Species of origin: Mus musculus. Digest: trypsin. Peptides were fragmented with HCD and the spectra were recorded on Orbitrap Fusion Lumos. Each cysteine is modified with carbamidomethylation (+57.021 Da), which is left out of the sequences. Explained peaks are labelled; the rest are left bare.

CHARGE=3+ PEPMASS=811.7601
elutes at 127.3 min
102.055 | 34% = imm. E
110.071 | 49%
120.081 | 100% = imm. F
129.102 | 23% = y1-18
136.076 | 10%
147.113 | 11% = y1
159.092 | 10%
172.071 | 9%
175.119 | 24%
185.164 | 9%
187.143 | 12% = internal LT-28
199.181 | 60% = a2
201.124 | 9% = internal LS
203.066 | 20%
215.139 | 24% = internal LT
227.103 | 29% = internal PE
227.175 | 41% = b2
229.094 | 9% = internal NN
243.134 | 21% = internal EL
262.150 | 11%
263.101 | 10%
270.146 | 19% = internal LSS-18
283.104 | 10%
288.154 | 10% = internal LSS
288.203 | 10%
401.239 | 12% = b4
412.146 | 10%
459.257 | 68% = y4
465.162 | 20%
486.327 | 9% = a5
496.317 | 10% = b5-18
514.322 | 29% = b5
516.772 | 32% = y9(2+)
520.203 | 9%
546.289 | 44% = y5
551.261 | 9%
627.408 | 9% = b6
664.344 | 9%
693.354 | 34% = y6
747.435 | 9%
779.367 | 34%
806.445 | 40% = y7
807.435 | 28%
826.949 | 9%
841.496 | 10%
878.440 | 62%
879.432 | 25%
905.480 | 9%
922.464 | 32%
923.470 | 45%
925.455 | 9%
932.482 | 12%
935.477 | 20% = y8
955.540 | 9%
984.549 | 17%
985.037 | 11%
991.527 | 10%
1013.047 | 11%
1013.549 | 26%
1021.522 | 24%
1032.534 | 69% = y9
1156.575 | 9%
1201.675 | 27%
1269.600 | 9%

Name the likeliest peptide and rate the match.
#1 LLSSLLLTMSNNNPELFSPSQK	99%

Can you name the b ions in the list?
b2, b4, b5 and b6.